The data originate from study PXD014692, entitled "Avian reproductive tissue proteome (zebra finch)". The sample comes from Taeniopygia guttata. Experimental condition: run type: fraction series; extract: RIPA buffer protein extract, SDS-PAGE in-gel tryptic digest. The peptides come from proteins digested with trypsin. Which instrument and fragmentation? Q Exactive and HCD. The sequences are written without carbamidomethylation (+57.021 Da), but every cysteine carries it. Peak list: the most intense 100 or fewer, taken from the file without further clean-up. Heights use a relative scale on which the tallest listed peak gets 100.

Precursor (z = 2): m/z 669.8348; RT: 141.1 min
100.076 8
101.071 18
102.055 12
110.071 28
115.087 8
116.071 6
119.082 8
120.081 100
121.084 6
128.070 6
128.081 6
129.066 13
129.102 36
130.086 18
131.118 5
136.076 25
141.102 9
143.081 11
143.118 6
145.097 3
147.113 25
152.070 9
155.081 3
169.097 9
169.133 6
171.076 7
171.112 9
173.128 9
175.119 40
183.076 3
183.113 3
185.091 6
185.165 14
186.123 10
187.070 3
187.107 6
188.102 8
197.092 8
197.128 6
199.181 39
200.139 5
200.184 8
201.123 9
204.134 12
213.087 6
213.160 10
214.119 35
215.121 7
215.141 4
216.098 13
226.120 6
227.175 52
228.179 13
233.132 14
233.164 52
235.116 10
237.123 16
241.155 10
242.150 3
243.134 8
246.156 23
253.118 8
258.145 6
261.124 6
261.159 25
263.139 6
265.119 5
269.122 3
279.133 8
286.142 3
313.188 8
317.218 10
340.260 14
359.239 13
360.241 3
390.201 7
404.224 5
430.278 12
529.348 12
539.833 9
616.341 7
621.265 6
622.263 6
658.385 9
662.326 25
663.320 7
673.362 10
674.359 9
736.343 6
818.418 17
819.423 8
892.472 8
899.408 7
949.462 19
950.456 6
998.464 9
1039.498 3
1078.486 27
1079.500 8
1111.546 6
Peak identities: y1 at 175.119 | y2 at 246.156 | y3 at 359.239 | y5 at 529.348 | y6 at 658.385 | y7 at 818.418 | y8 at 949.462 | b2 at 261.159 | b3 at 390.201 | a2 at 233.164 | immonium E at 102.055 | immonium F at 120.081 | immonium F 13C at 121.084 | y3 13C at 360.241 | y7 13C at 819.423
Peptide call: FLEMCEGLLAR
Posterior probability: 0.90
Competing matches: none
PTMs: only the fixed ones
Formula: C58H95N15O17S2
Mass error: +5.9 ppm
Share of listed intensity explained: 28%
Protein match: Heat shock 70 kDa protein 4 (HSPA4, H0YPI8)
Residues: 306-316
Species: Taeniopygia guttata
Stretches of unproven order: F1-L2, G7-L8